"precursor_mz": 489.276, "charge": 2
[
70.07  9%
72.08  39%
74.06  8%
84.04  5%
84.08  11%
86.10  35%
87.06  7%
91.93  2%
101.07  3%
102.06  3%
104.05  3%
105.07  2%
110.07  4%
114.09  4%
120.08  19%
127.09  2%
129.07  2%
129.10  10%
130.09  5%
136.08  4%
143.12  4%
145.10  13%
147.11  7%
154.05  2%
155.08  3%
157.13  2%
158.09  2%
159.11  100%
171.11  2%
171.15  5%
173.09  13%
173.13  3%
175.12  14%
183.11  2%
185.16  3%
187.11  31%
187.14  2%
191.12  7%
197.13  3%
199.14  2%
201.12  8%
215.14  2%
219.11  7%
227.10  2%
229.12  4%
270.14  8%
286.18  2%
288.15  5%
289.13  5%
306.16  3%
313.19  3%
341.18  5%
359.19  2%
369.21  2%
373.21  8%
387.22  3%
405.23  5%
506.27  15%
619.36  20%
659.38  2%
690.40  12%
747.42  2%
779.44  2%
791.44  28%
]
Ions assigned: 175.12 = y1, 306.16 = y2, 405.23 = y3, 506.27 = y4, 619.36 = y5, 690.40 = y6, 791.44 = y7, 187.11 = b2, 288.15 = b3, 359.19 = b4, 158.09 = y1-NH3, 289.13 = y2-NH3, 387.22 = y7-H2O^2+, 270.14 = b3-H2O, 341.18 = b4-H2O, 159.11 = a2, 145.10 = int. TA-CO, 155.08 = int. TA-H2O, 173.09 = int. TA, 173.13 = int. VT-CO, 183.11 = int. VT-H2O, 187.14 = int. LT-CO, 197.13 = int. LT-H2O, 201.12 = int. VT, 215.14 = int. LT, 286.18 = int. TAL, 72.08 = immonium V, 74.06 = immonium T, 86.10 = immonium L/I, 104.05 = immonium M
ID: SVTALTVMR
Conf.: probable, 95%
Could also be: -
Chemical formula: C41H76N12O13S | Monoisotopic mass: 976.5376 Da | Cleavages seen: 7 of 8 | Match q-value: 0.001 | Species: Coprothermobacter proteolyticus | Stretches of unproven order: S1-V2

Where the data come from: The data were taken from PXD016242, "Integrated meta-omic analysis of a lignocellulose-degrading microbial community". Sample details: organism: SEM1b microbial consortium (Ruminiclostridium thermocellum, Coprothermobacter proteolyticus, Methanothermobacter thermautotrophicus and others); material: cells from culture; medium: spruce cellulose medium; time: 18 h. Proteins were proteolysed with trypsin. The peptide ions were fragmented by HCD; the mass spectrometer was Q Exactive.